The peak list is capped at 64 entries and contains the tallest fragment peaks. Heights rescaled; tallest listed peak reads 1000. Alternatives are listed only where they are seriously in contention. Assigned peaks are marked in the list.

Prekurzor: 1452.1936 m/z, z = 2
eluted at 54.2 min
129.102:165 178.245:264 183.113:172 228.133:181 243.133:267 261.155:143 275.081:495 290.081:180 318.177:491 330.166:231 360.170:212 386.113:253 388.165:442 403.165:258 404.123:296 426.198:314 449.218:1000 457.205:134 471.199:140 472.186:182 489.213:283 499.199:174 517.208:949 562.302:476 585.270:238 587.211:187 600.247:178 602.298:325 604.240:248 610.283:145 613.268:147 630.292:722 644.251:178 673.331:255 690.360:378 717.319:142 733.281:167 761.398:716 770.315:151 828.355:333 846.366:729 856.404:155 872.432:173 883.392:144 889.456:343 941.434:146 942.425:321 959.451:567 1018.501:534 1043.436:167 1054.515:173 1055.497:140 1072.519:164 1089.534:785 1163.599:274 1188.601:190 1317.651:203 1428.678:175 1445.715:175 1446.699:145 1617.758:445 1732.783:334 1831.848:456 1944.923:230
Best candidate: unknown
Observed mass: 2902.373 Da

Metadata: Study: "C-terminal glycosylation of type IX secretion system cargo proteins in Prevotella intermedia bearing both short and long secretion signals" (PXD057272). organism=Prevotella intermedia ATCC 25611 = DSM 20706. The sample: strain: ATCC 25611; medium: brain-heart infusion and tryptic soy broth with hemin, vitamin K and cysteine; time: 24 h growth. Protease for the digest: trypsin. Instrument: Orbitrap Fusion Lumos.